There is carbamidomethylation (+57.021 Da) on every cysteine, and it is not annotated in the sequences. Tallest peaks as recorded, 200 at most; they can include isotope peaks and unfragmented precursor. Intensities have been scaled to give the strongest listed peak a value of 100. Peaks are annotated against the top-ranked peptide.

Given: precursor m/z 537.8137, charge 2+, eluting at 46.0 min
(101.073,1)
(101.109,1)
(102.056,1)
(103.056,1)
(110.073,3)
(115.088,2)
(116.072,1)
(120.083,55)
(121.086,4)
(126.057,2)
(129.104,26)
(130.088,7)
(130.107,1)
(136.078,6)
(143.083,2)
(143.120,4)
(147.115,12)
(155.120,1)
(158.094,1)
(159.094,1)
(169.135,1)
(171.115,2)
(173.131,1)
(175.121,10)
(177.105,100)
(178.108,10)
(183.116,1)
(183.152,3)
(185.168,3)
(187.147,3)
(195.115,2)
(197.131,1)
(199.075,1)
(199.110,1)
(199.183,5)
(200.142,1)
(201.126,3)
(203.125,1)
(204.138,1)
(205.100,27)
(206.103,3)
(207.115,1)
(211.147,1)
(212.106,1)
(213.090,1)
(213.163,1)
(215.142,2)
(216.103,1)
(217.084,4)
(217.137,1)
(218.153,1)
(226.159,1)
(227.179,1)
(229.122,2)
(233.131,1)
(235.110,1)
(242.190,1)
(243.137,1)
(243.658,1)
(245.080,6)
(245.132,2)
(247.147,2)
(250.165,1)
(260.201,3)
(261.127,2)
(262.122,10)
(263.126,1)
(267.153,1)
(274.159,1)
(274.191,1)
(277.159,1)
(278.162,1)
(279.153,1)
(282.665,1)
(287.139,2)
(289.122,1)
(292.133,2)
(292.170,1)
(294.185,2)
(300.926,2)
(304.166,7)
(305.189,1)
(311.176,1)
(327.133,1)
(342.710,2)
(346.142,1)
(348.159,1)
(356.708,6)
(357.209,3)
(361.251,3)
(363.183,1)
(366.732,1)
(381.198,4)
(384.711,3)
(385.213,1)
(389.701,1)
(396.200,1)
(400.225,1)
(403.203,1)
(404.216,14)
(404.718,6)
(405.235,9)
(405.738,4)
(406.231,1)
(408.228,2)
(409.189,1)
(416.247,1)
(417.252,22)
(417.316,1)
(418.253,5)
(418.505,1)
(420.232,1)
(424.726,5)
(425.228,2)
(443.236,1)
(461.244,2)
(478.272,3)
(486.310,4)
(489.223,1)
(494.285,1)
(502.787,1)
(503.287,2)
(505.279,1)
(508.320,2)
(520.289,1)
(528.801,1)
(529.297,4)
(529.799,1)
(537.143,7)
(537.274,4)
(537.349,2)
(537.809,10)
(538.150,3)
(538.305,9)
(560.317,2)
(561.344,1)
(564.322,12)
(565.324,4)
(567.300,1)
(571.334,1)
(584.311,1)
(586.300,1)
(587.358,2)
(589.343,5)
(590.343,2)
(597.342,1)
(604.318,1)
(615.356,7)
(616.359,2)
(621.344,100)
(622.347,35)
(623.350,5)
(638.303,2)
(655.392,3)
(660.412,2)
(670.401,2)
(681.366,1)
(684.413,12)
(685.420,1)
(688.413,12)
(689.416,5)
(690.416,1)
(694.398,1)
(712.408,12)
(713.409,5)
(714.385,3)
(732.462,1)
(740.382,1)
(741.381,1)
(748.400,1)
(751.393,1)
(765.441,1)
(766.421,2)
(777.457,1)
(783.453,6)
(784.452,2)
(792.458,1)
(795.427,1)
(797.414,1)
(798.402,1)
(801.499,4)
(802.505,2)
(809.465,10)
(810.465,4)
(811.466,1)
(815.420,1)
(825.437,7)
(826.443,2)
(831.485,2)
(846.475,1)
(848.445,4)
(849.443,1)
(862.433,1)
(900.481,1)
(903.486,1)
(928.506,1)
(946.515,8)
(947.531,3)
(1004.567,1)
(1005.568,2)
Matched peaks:
147.115	y1 +K
260.201	y2 +L
361.251	y3 +T
508.320	y4 +F
655.392	y5 +F
783.453	y6 +Q
946.515	y7 +Y
292.170	b2 +KY
420.232	b3 +Q
567.300	b4 +F
815.420	b6 +FT
928.506	b7 +L
129.104	y1-H2O
130.088	y1-NH3
242.190	y2-H2O
765.441	y6-H2O
766.421	y6-NH3
274.159	b2-H2O
403.203	b3-NH3
797.414	b6-H2O
101.109	a1
528.801	p-H2O^2
529.297	p-NH3^2
537.809	p^2
101.073	Imm-Q
120.083	Imm-F
136.078	Imm-Y
121.086	Imm-F+i
130.107	y1-H2O+i
529.799	p-NH3^2+i
784.452	y6+i
Top hit: KYQFFTLK (high)
Calculated monoisotopic mass: 1073.5910 Da
Precursor mass error: +20.3 ppm
Bond coverage: 7 of 7
From protein: PadR family transcriptional regulator (CKN69_06530, A0A2R8A2V5)
Organism: Carnobacterium divergens
Stretches of unproven order: none
Probably co-isolated: KPYSIVIPPPNVTGK, charge 3, m/z 537.32; its peaks: y2 204.138, b2 226.159, y3 305.189, b5 589.343, y6 615.356, b6 688.413, y7 712.408, b7 801.499, y8 809.465

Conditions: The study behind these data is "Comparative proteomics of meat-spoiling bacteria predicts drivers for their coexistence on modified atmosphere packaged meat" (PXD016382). Experimental condition: material: bacterial cells; medium: meat simulation medium; time: exponential growth phase. Protein digestion was performed with trypsin. The instrument in this experiment was Q Exactive HF-X; ions were fragmented by HCD.